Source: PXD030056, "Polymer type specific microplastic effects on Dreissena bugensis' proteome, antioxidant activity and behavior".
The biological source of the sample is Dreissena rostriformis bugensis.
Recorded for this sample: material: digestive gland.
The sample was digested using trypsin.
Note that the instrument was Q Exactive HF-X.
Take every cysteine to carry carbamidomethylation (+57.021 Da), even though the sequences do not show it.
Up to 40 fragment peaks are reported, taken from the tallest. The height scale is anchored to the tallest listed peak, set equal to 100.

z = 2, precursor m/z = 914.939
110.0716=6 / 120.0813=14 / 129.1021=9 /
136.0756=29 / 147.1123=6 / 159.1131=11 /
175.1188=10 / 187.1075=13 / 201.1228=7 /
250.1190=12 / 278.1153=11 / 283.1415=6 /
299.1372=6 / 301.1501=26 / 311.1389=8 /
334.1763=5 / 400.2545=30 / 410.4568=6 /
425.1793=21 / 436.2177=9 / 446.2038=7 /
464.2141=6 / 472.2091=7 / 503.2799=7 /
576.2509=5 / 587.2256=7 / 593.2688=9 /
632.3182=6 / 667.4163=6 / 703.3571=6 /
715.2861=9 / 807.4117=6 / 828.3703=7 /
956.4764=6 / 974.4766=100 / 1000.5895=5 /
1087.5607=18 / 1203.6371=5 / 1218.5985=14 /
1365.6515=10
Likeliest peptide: SVNYFMIPSSAEDQIK
Match probability: 0.99
Modified residues: none
Monoisotopic mass: 1827.8713 Da
Intensity explained: 71%
Bond coverage: 10 of 15
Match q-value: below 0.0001
Precursor neutral mass: 1827.863 Da
Stretches of unproven order: S1-V2, P8-S10, D13-I15
Peak annotations:
120.08	imm(F)
129.10	y1-18
136.08	imm(Y)
147.11	y1
159.11	a2
187.11	b2
283.14	b3-18
301.15	b3
311.14	YF internal
425.18	NYF internal
436.22	a4
446.20	b4-18
464.21	b4
503.28	y4
587.23	PSSAED internal
593.27	b5-18
632.32	y5
703.36	y6
956.48	y9-18
974.48	y9
1087.56	y10
1218.60	y11
1365.65	y12